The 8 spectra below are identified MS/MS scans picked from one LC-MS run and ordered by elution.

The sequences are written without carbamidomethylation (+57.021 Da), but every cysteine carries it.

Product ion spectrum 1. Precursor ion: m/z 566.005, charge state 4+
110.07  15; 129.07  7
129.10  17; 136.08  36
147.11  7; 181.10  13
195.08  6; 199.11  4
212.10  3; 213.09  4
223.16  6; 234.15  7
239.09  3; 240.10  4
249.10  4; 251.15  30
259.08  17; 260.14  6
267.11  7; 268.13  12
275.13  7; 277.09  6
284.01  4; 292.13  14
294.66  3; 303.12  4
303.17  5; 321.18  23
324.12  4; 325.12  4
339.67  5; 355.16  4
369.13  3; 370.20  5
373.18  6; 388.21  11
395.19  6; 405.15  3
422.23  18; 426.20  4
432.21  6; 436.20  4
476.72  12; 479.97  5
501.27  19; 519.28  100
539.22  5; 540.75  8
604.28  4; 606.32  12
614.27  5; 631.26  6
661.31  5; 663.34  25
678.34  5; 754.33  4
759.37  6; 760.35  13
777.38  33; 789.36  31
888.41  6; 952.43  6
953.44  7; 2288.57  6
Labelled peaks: H immonium (110.07), y1-H2O (129.10), Y immonium (136.08), y1 (147.11), internal-PT-H2O (181.10), internal-PT (199.11), a2 (223.16), y2 (234.15), internal-HE-H2O (249.10), b2 (251.15), internal-M(ox)E-H2O (259.08), y5^2 (260.14), internal-HE (267.11), internal-HH (275.13), internal-M(ox)E (277.09), internal-QY (292.13), y6-H2O^2 (294.66), y3-H2O (303.17), y3 (321.18), b3-H2O (370.20), internal-SPTS (373.18), b3 (388.21), b7^2 (395.19), internal-QM(ox)E (405.15), y4 (422.23), b8^2 (476.72), y5-H2O (501.27), y5 (519.28), b9^2 (540.75), b5 (604.28), y6 (606.32), b10^2 (614.27), b6 (661.31), y7 (663.34), parent^3 (754.33), y8-H2O (759.37), y8-NH3 (760.35), y8 (777.38), b7 (789.36), y9-NH3 (888.41), b8 (952.43)
Shortlist:
- LHHESGQYQM(ox)EQNGSPTSSK	0.99
Protein: Raftlin-2 (RFTN2, Q52LD8) | Measured neutral mass: 2259.991 Da | Residues whose order the peaks leave open: L1-H2, E4-S5, E11-Q12

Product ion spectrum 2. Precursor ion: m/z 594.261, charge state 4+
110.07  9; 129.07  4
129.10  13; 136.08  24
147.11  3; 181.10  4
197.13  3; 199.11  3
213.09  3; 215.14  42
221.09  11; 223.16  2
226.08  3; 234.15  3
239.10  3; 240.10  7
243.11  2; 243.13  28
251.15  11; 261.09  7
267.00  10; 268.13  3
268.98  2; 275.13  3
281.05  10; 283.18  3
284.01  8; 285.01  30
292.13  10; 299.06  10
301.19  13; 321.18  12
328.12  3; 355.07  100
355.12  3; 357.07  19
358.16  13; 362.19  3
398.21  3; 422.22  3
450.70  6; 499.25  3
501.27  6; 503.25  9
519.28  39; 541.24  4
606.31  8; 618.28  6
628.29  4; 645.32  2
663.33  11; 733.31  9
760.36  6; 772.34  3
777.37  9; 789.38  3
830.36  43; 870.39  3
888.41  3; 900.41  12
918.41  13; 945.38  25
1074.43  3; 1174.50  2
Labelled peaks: H immonium (110.07), y1-H2O (129.10), Y immonium (136.08), y1 (147.11), internal-PT-H2O (181.10), internal-PT (199.11), a2 (215.14), internal-LH-CO (223.16), y2 (234.15), internal-QN (243.11), b2 (243.13), internal-LH (251.15), internal-ME (261.09), internal-HH (275.13), internal-QY (292.13), y3 (321.18), b6-H2O^2 (358.16), b3-H2O (362.19), y4 (422.22), b8-H2O^2 (450.70), b4-H2O (499.25), y5-H2O (501.27), y5 (519.28), b9^2 (541.24), y6 (606.31), b5-H2O (628.29), y7-H2O (645.32), y7 (663.33), y8-NH3 (760.36), b7-H2O (772.34), y8 (777.37), y9-NH3 (888.41), b8-H2O (900.41), b8 (918.41)
Shortlist:
- ELHHESGQYQMEQNGSPTSSK	0.90
Protein: Raftlin-2 (RFTN2, Q52LD8) | Measured neutral mass: 2373.015 Da | Residues whose order the peaks leave open: E1-L2, H3-Q8, Q10-Q13

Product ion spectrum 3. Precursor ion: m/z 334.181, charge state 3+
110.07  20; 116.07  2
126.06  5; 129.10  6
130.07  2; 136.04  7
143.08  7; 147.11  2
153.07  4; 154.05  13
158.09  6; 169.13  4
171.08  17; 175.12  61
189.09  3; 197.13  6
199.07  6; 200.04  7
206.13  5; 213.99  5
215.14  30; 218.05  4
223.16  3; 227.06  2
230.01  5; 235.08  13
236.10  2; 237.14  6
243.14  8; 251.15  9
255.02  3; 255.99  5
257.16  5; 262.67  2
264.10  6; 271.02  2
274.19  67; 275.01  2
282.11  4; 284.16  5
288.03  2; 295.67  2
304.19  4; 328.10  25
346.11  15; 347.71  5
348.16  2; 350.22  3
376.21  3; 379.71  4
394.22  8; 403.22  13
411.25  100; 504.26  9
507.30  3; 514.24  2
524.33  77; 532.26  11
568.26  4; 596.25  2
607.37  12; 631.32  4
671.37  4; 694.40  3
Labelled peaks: H immonium (110.07), y1-NH3 (158.09), y1 (175.12), y3^2 (206.13), a2 (215.14), internal-LH-CO (223.16), internal-SM(ox) (235.08), internal-HV (237.14), b2 (243.14), internal-LH (251.15), y2-NH3 (257.16), y4^2 (262.67), y2 (274.19), y6-CH4SO^2 (347.71), internal-SM(ox)L (348.16), internal-LHV (350.22), y6^2 (379.71), y3-NH3 (394.22), y3 (411.25), y4-NH3 (507.30), y4 (524.33), y5-CH4SO (607.37), y5 (671.37), y6-CH4SO (694.40)
Shortlist:
- IESM(ox)LHVR	0.99
Protein: Raftlin-2 (RFTN2, Q52LD8) | Measured neutral mass: 999.521 Da | Residues whose order the peaks leave open: I1-E2

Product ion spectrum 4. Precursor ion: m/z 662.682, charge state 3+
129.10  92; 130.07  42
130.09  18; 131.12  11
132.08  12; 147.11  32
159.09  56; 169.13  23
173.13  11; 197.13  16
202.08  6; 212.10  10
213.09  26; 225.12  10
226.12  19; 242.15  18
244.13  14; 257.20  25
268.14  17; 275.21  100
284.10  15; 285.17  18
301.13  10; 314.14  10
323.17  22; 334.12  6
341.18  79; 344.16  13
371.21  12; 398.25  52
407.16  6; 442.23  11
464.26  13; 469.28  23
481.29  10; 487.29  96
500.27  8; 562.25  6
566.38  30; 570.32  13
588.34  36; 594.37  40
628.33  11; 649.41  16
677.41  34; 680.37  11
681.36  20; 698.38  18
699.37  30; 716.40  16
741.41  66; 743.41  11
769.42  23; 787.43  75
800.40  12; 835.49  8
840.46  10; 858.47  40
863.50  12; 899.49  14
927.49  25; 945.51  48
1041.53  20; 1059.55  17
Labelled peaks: y1-H2O (129.10), y1-NH3 (130.09), y1 (147.11), W immonium (159.09), internal-PV-CO (169.13), internal-PV (197.13), internal-NS (202.08), internal-PD (213.09), b2-NH3 (225.12), b2 (242.15), internal-DK (244.13), y2-H2O (257.20), y2 (275.21), internal-QR (285.17), internal-WN (301.13), internal-TPD (314.14), internal-M(ox)W (334.12), internal-PDK (341.18), internal-PVM(ox) (344.16), b6^2 (371.21), b3 (398.25), internal-TPDK (442.23), y4-H2O (469.28), internal-QRPV (481.29), y4 (487.29), internal-RPVM(ox) (500.27), a5 (566.38), y5-H2O (570.32), y5 (588.34), b5 (594.37), b6-CH4SO (677.41), y6-H2O (698.38), y6-NH3 (699.37), y6 (716.40), b6 (741.41), y7-H2O (769.42), y7 (787.43), y8-H2O (840.46), y8 (858.47), b7-CH4SO (863.50), a7 (899.49), b7 (927.49), y9 (945.51), b8 (1041.53), y10 (1059.55)
Shortlist:
- LQRPVM(ox)WNSAAQTPDKK	0.99
Protein: Raftlin-2 (RFTN2, Q52LD8) | Measured neutral mass: 1985.024 Da | Residues whose order the peaks leave open: L1-Q2, P4-V5, P14-D15

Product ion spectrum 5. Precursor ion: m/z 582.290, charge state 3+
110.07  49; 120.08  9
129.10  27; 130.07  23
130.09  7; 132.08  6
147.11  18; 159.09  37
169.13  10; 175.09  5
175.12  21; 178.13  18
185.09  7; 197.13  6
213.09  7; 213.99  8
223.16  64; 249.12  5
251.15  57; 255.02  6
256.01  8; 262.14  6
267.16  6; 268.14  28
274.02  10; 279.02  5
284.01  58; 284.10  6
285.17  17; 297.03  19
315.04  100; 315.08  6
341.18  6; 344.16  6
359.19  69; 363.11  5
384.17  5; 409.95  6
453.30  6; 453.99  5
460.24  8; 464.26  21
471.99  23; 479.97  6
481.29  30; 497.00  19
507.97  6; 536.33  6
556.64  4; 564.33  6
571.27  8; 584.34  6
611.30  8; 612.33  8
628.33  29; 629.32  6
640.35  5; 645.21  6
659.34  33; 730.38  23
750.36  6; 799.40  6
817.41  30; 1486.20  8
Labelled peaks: y1-H2O (129.10), y1-NH3 (130.09), y1 (147.11), W immonium (159.09), y2 (262.14), b2-H2O (267.16), b2-NH3 (268.14), b2 (285.17), y3-H2O (341.18), internal-NSAA (344.16), y3 (359.19), a4 (453.30), y4 (460.24), b4-NH3 (464.26), b4 (481.29), b5-CH4SO (564.33), y5-NH3 (571.27), b5-NH3 (611.30), b5 (628.33), y6 (659.34), y7 (730.38), y8-H2O (799.40), y8 (817.41)
Shortlist:
- QRPVM(ox)WNSAAQTPDK	0.99
Protein: Raftlin-2 (RFTN2, Q52LD8) | Measured neutral mass: 1743.848 Da | Residues whose order the peaks leave open: Q1-R2, P3-V4, W6-N7, A10-Q11

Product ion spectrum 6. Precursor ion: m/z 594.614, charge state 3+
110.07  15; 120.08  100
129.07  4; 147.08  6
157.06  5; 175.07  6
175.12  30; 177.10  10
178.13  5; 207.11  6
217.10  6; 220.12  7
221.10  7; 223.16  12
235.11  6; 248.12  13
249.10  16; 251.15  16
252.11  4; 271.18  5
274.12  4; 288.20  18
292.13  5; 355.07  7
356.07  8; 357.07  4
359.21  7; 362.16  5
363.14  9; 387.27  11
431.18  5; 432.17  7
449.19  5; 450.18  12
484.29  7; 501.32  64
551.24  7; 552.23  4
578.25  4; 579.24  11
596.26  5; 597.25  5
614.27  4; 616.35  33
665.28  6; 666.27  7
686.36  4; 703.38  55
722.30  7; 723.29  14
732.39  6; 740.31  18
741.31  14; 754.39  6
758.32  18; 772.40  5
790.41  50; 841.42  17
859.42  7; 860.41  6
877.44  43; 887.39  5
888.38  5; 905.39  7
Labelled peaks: H immonium (110.07), F immonium (120.08), internal-SS-CO (147.08), internal-SS-H2O (157.06), internal-SS (175.07), y1 (175.12), internal-SF-CO (207.11), internal-SF-H2O (217.10), internal-SF (235.11), b2-H2O (248.12), b2-NH3 (249.10), internal-HN (252.11), y2-NH3 (271.18), internal-FSG-H2O (274.12), y2 (288.20), internal-FSG (292.13), b3-H2O (362.16), b3-NH3 (363.14), y3 (387.27), b4-H2O (449.19), b4-NH3 (450.18), y4-NH3 (484.29), y4 (501.32), b5-H2O (596.26), b5-NH3 (597.25), b5 (614.27), y5 (616.35), y6 (703.38), b7-H2O (740.31), b7-NH3 (741.31), b7 (758.32), y7-H2O (772.40), y7 (790.41), y8-NH3 (860.41), y8 (877.44), b8 (905.39)
Shortlist:
- QHNSFSGFSSSDNVLR	0.99
Protein: Raftlin-2 (RFTN2, Q52LD8) | Measured neutral mass: 1780.820 Da | Residues whose order the peaks leave open: Q1-F5, S6-G7

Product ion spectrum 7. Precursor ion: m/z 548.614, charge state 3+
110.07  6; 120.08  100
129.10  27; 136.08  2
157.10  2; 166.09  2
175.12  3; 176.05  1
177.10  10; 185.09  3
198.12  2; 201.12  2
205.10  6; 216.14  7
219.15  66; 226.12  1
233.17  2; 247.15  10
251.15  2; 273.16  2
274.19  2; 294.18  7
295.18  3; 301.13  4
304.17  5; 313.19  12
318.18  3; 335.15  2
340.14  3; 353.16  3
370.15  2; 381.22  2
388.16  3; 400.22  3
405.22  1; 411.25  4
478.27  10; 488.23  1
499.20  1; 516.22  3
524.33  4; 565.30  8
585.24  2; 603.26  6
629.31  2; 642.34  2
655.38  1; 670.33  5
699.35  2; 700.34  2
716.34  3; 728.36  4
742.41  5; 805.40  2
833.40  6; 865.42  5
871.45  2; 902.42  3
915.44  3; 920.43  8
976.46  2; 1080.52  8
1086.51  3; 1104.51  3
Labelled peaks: H immonium (110.07), F immonium (120.08), internal-VG-CO (129.10), Y immonium (136.08), internal-VG (157.10), y1 (166.09), internal-GF-CO (177.10), internal-SP (185.09), internal-SK-H2O (198.12), internal-IS (201.12), internal-GF (205.10), internal-SK (216.14), a2 (219.15), b2 (247.15), y2 (294.18), internal-PSK-H2O (295.18), internal-HY (301.13), b3 (304.17), internal-PSK (313.19), internal-GFI (318.18), internal-SQH-H2O (335.15), internal-SQH (353.16), internal-HYS-H2O (370.15), y3 (381.22), internal-HYS (388.16), internal-SPSK (400.22), internal-GFIS (405.22), y4 (478.27), internal-SQHY (516.22), y5 (565.30), y12^2 (699.35), y6 (728.36), y7 (865.42), y8-NH3 (976.46), y9 (1080.52)
Shortlist:
- FVGFISQHYSPSKF	0.99
Protein: Raftlin-2 (RFTN2, Q52LD8) | Measured neutral mass: 1642.820 Da | Residues whose order the peaks leave open: F1-V2, F4-I5, S6-Q7

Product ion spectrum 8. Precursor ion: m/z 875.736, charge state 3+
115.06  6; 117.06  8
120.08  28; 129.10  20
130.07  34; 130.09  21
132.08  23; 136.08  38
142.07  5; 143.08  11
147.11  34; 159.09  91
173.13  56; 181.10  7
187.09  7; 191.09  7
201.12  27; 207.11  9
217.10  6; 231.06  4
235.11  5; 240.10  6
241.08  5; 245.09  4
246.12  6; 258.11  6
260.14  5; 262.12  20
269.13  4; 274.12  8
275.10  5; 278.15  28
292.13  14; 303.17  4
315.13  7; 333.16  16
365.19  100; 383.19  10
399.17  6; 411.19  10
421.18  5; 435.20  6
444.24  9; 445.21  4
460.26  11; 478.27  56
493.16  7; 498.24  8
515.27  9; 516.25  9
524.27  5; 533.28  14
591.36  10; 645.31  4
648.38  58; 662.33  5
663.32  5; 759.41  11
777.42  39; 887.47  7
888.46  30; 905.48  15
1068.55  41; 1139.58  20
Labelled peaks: F immonium (120.08), y1-H2O (129.10), y1-NH3 (130.09), Y immonium (136.08), y1 (147.11), W immonium (159.09), a2 (173.13), b2 (201.12), internal-AY-CO (207.11), internal-DD (231.06), internal-AY (235.11), internal-QE-H2O (240.10), internal-SW-CO (246.12), internal-QE (258.11), y2-H2O (260.14), internal-FN (262.12), internal-SW (274.12), y2 (278.15), internal-YQ (292.13), internal-QEG (315.13), internal-FNA (333.16), y3 (365.19), internal-YQE (421.18), y8-H2O^2 (444.24), b4-NH3 (445.21), y4-H2O (460.26), y4 (478.27), internal-FDDD (493.16), b5-H2O (515.27), b5-NH3 (516.25), b5 (533.28), y5 (591.36), y6 (648.38), b6-H2O (662.33), y7-H2O (759.41), y7 (777.42), y8-H2O (887.47), y8-NH3 (888.46), y8 (905.48), y9 (1068.55), y10 (1139.58)
Shortlist:
- TVFNAFDDDSTSWAYQEGILSMK	0.99
Protein: Raftlin-2 (RFTN2, Q52LD8) | Measured neutral mass: 2624.186 Da | Residues whose order the peaks leave open: T1-V2, F3-A5, F6-W13

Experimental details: The sample derives from Homo sapiens. Frag. method: HCD.